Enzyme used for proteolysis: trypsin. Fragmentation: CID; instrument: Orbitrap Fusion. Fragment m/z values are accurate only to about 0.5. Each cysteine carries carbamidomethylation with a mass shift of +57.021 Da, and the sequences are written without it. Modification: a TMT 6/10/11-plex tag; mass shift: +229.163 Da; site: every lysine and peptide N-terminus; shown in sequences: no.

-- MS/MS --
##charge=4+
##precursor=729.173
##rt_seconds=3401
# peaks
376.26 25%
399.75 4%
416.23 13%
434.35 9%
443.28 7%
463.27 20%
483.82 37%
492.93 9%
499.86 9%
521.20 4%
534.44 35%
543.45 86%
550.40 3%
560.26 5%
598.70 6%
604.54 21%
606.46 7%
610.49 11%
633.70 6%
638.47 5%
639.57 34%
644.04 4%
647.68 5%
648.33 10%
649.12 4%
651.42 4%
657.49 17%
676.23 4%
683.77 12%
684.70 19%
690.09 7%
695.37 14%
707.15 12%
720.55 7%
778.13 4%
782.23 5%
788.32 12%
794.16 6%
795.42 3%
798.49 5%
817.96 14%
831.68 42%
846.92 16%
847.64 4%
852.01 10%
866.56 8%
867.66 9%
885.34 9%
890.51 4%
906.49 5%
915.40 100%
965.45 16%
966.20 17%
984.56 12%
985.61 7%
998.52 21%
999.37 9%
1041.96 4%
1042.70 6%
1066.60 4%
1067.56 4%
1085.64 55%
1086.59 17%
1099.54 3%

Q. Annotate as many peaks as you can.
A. y1 +K at 376.26 | y2 +S at 463.27 | y3 +A at 534.44 | y6 +PTV at 831.68 | y6²⁺ at 416.23 | y10²⁺ at 606.46 | y15²⁺ at 817.96 | y16²⁺ +P at 866.56 | y17²⁺ +P at 915.40 | y18²⁺ +T at 965.45 | b6 at 798.49 | b7 +S at 885.34 | b8 +V at 984.56 | b9 +T at 1085.64 | b9²⁺ at 543.45 | b16²⁺ at 852.01 | b9-H2O at 1067.56 | b9 M+1 at 1086.59

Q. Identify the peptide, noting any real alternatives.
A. DPAGDISVTPPAPAALPVALPTVASK
Estimated confidence: near certain

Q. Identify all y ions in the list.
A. y1, y2, y3, y6, y10, y15, y16, y17 and y18.

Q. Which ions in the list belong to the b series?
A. b6, b7, b8, b9 and b16.

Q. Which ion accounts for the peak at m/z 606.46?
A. m/z 606.46 is identified as y10²⁺, representing the last 10 residues (PVALPTVASK), charge 2+.